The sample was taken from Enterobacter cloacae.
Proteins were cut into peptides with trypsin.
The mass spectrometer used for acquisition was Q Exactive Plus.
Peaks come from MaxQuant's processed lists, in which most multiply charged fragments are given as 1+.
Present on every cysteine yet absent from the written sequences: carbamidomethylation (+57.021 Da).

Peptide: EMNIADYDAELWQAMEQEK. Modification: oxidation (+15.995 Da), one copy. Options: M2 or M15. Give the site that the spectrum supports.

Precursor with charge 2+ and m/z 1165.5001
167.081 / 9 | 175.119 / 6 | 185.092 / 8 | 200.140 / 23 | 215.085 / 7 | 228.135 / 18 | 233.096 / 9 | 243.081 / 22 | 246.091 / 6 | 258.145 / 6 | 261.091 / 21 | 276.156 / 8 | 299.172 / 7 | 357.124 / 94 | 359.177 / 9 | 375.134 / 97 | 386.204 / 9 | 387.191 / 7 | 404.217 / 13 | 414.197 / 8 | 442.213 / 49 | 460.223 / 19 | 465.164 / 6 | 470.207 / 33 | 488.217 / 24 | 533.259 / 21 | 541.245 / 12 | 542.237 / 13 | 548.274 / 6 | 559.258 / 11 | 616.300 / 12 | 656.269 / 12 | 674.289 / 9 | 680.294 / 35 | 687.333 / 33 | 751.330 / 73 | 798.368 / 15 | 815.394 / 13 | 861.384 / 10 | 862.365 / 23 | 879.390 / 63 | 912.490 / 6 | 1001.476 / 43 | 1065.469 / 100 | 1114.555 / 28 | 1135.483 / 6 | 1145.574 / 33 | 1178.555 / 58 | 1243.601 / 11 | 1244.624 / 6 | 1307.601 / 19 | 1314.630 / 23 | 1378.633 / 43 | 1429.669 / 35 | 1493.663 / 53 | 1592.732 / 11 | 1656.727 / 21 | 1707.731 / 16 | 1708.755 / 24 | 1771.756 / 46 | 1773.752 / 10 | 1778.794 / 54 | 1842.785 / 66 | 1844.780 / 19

For b3 at 375.134, y6 at 751.330 and y8 at 1065.469, M15 gives a match and placement on M2 gives none. M15 bears the modification, and the peptide is EMNIADYDAELWQAM(ox)EQEK.

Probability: 99%
Assigned peaks: 200.140 int(NI-28); 228.135 int(NI); 233.096 a2; 243.081 b2-18; 246.091 int(MN); 258.145 y2-18; 261.091 b2; 276.156 y2; 299.172 int(NIA); 357.124 b3-18; 359.177 int(MNI); 375.134 b3; 386.204 y3-18; 387.191 y3-17; 404.217 y3; 414.197 int(NIAD); 460.223 a4; 465.164 int(ADYD); 470.207 b4-18; 488.217 b4; 533.259 y4; 541.245 b5-18; 559.258 b5; 616.300 y5-64; 656.269 b6-18; 674.289 b6; 680.294 y5; 687.333 y6-64; 751.330 y6; 815.394 y7-64; 861.384 y7-18; 862.365 y7-17; 879.390 y7; 1001.476 y8-64; 1065.469 y8; 1114.555 y9-64; 1178.555 y9; 1243.601 y10-64; 1307.601 y10; 1314.630 y11-64; 1378.633 y11; 1429.669 y12-64; 1493.663 y12; 1592.732 y13-64; 1656.727 y13; 1771.756 y14; 1778.794 y15-64; 1842.785 y15